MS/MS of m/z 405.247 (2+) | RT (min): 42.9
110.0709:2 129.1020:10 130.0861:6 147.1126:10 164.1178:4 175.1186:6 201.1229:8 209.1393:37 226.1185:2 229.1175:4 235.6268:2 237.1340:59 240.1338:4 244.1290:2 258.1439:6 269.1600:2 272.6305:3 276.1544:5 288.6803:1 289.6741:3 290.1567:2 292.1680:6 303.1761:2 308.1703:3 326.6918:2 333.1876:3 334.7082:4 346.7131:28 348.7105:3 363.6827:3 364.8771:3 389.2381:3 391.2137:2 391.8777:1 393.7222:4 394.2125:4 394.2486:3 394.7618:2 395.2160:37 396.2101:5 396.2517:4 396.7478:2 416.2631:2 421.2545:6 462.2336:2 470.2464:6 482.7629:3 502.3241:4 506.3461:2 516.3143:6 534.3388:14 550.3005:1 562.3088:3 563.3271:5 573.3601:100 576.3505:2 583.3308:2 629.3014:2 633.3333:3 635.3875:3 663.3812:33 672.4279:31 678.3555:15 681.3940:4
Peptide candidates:
* HVALLEK: 99%
PTMs: none
Molecular formula: C37H64N10O10
Intensity explained: 61%
Bonds covered: 6 of 6
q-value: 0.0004
Precursor neutral mass: 808.479 Da
Annotated peaks: y5 (573.3601) | b2 (237.1340) | a2 (209.1393) | b6 (663.3812) | y6 (672.4279) | b5 (534.3388) | y1 (147.1126) | y1-H2O (129.1020) | y2-H2O (258.1439) | b4 (421.2545) | y1-NH3 (130.0861) | y2 (276.1544) | y4 (502.3241) | b3 (308.1703) | y3 (389.2381) | a6 (635.3875) | imm. H (110.0709) | a5 (506.3461)

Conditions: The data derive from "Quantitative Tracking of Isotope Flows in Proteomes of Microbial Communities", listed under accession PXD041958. Conditions of this sample: organism: acid mine drainage microbial community; material: biofilm; time: time point 0; setting: laboratory bioreactor, 40 °C, aerobic. The protease here was trypsin. How were the spectra acquired? On LTQ Orbitrap Velos, using CID.